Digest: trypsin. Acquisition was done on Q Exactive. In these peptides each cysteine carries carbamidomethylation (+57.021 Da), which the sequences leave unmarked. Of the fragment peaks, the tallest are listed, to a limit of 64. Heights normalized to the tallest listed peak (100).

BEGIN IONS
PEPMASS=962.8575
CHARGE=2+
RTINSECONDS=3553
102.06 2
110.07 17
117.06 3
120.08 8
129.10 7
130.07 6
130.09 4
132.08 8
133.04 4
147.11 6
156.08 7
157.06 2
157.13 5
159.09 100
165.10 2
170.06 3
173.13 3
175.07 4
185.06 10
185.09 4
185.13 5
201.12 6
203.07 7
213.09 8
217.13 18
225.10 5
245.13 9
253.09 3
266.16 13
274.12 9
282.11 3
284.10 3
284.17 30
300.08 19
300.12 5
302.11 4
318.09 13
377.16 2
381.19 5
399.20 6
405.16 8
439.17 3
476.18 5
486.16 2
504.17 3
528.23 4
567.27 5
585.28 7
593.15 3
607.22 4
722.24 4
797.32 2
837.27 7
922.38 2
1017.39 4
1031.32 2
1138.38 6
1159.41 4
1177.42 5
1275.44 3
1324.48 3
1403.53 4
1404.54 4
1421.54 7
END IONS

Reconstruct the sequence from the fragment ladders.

Converting the precursor at m/z 962.8575 (2+) to neutral mass gives 1923.700 Da.

y series, C-terminal residue first, counted from water plus a proton (19.018):
y1 147.11: +128.09 = K
y2 284.17: +137.06 = H
y3 399.20: +115.03 = a mass that would fit D
y4 585.28: +186.08 = W
y 1017.39: +432.11 = a gap, left open
y 1177.42: +160.03 = C(+57.02)
y 1324.48: +147.06 = F
y 1421.54: +97.06 = P
From the final y ion to the whole peptide (MH+): 503.17 = a gap, left open

b ions, from the N-terminus, starting at a proton (1.007):
b2 203.07: +202.06 = a gap, perhaps A + M, or D + S
b3 318.09: +115.02 = D
b4 504.17: +186.08 = W

These steps get as far as [gap 202.06]DWPFC[gap 432.11]W[gap 115.03]HK, leaving the gaps open.

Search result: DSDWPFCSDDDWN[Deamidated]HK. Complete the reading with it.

Gap 202.06 -> DS (202.059)
Gap 432.11 -> SDDD (432.113)
Gap 115.03 -> N[Deamidated] (115.027)
Whole peptide: calculated 1923.701 Da, measured 1923.700.

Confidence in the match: 0.99
Identified fragments:
| m/z | ion |
|---|---|
| 110.07 | Imm-H |
| 120.08 | Imm-F |
| 129.10 | y1-H2O+ |
| 130.09 | y1-NH3+ |
| 133.04 | Imm-C(cam) |
| 147.11 | y1+ |
| 159.09 | Imm-W |
| 175.07 | a2+ |
| 185.06 | b2-H2O+ |
| 203.07 | b2+ |
| 217.13 | internal PF-CO |
| 225.10 | internal N[Deamidated]H-CO |
| 245.13 | internal PF |
| 253.09 | internal N[Deamidated]H |
| 266.16 | y2-H2O+ |
| 274.12 | internal DW-CO |
| 284.17 | y2+ |
| 300.08 | b3-H2O+ |
| 302.11 | internal DW |
| 318.09 | b3+ |
| 381.19 | y3-H2O+ |
| 399.20 | y3+ |
| 405.16 | internal PFC |
| 439.17 | internal WN[Deamidated]H |
| 476.18 | a4+ |
| 486.16 | b4-H2O+ |
| 504.17 | b4+ |
| 567.27 | y4-H2O+ |
| 585.28 | y4+ |
| 607.22 | internal PFCSD |
| 722.24 | internal PFCSDD |
| 797.32 | y6-H2O+ |
| 1017.39 | y8+ |
| 1159.41 | y9-H2O+ |
| 1177.42 | y9+ |
| 1324.48 | y10+ |
| 1403.53 | y11-H2O+ |
| 1404.54 | y11-H2O+ iso1 |
| 1421.54 | y11+ |